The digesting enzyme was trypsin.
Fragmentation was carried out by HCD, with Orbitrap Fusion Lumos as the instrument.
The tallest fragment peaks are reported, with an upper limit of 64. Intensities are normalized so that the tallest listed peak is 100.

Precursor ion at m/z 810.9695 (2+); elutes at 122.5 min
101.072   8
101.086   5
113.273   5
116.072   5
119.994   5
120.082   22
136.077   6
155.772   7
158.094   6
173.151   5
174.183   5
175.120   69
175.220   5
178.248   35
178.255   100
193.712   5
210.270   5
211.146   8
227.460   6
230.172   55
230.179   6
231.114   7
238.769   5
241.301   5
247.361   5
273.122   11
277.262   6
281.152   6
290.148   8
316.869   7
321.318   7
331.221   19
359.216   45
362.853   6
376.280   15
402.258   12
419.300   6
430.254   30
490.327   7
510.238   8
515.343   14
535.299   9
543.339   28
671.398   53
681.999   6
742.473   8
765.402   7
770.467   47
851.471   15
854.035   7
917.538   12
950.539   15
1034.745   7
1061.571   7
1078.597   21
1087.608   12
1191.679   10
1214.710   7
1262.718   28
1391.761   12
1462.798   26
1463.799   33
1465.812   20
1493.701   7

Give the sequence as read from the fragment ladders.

From precursor m/z 810.9695 and charge 2+, the neutral mass comes to 1619.924 Da.

y-ion ladder, read starting at the C-terminus, from H2O plus a proton (19.018):
y1 175.120: +156.102 = R
y2 290.148: +115.028 = D
y 851.471: +561.323 = residues left unassigned
y 950.539: +99.068 = V
y 1078.597: +128.058 = Q
y 1191.679: +113.082 = L/I
y 1262.718: +71.039 = A
Last y -> MH+ (whole peptide): 358.21 = E with the terminal +229.16

b fragments, read from the N-terminus, starting with one proton (1.007):
b1 359.216: +358.209 = E with the terminal +229.16
b2 430.254: +71.038 = A
b3 543.339: +113.085 = L/I
b4 671.398: +128.059 = Q
b5 770.467: +99.069 = V
b6 917.538: +147.071 = F

From b 917.538, y 290.148 and the neutral mass: 414.25 = residues left unassigned

These singly charged ions give only part of the sequence: [+229.1629]-EALQVF{414.25}DR. L stands for leucine or isoleucine, which have the same mass.

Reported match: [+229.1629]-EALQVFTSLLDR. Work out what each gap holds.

Gap 414.25 -> TSLL (414.248)
Whole peptide: calculated 1619.909 Da, measured 1619.924.

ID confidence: high, 99%
Ions assigned:
m/z 175.120: y1
m/z 230.172: tag ion
m/z 671.398: b4
m/z 770.467: b5
m/z 359.216: b1
m/z 430.254: b2
m/z 1262.718: y11
m/z 543.339: b3
m/z 120.082: immonium F
m/z 1078.597: y9
m/z 331.221: a1
m/z 950.539: y8
m/z 851.471: y7
m/z 515.343: a3
m/z 1087.608: b8-H2O
m/z 917.538: b6
m/z 402.258: a2
m/z 273.122: y2-NH3
m/z 1191.679: y10
m/z 742.473: a5
m/z 101.072: immonium Q
m/z 290.148: y2
m/z 1061.571: y9-NH3
m/z 158.094: y1-NH3